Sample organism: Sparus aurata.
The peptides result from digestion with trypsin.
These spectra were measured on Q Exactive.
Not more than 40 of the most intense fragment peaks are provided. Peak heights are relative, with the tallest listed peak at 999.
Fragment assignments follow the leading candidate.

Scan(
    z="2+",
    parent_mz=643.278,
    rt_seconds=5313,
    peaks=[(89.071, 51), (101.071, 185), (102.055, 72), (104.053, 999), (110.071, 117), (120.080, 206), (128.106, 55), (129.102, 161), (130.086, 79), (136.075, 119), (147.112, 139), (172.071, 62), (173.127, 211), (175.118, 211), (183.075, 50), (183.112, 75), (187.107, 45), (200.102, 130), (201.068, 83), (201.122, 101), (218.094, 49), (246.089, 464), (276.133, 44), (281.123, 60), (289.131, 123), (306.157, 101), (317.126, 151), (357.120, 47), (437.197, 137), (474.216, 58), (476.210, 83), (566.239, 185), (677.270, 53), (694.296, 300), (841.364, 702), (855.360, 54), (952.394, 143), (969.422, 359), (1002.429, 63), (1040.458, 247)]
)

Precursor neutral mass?
Computed: 1284.541 Da. Method: (m/z − 1.00728) × 2.

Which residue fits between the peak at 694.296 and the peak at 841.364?
For a gap of 147.068, the match is phenylalanine (F), with residue mass 147.068.

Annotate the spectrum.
{"101.07": "Imm-Q", "102.06": "Imm-E", "104.05": "Imm-M", "120.08": "Imm-F", "175.12": "y1", "200.10": "internal-AQ", "218.09": "a3", "246.09": "b3", "276.13": "internal-QF", "289.13": "y2-17", "306.16": "y2", "317.13": "b4", "437.20": "y3", "476.21": "y7-18(2+)", "566.24": "y4", "677.27": "y5-17", "694.30": "y5", "841.36": "y6", "952.39": "y7-17", "969.42": "y7", "1040.46": "y8"}

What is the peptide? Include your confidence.
GGMAQFQEMMR (99%)

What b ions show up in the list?
b3 and b4.